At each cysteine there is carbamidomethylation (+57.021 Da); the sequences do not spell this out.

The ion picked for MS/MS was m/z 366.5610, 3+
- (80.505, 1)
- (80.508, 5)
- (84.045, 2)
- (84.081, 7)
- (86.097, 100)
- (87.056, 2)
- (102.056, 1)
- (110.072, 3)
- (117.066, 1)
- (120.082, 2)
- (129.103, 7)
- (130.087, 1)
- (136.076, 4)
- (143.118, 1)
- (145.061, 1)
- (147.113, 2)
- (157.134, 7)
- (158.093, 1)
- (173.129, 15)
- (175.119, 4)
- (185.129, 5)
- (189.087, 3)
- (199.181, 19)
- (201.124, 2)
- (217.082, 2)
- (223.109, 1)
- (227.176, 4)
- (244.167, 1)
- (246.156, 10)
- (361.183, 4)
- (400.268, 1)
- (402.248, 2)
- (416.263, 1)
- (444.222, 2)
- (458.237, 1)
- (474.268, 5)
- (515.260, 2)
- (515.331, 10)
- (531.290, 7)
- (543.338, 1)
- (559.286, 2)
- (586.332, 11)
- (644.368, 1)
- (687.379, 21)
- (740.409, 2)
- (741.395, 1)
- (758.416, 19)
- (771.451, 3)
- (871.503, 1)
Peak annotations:
* 147.113 = y1+
* 244.167 = y2+
* 400.268 = y3+
* 586.332 = y5+
* 687.379 = y6+
* 758.416 = y7+
* 871.503 = y8+
* 227.176 = b2+
* 129.103 = y1-H2O+
* 130.087 = y1-NH3+
* 740.409 = y7-H2O+
* 741.395 = y7-NH3+
* 199.181 = a2+
* 157.134 = int(LA-CO)
* 185.129 = int(LA)
* 444.222 = int(TGER)
* 84.045 = immonium E-H2O
* 84.081 = immonium K-NH3
* 86.097 = immonium L/I
* 102.056 = immonium E
Top hit: IILATGERPK
Assignment confidence: 0.99
Mods: none
Matched intensity: 68%
Bond coverage: 7 of 9
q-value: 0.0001
Precursor neutral mass: 1096.661 Da
Order not fixed by the main ion series: G6-E7

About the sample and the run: Sampled organism(s): Schistosoma mansoni. Recorded for this sample: material: esophageal fragment; time: adult, 45 days after mouse infection. The digestion used trypsin.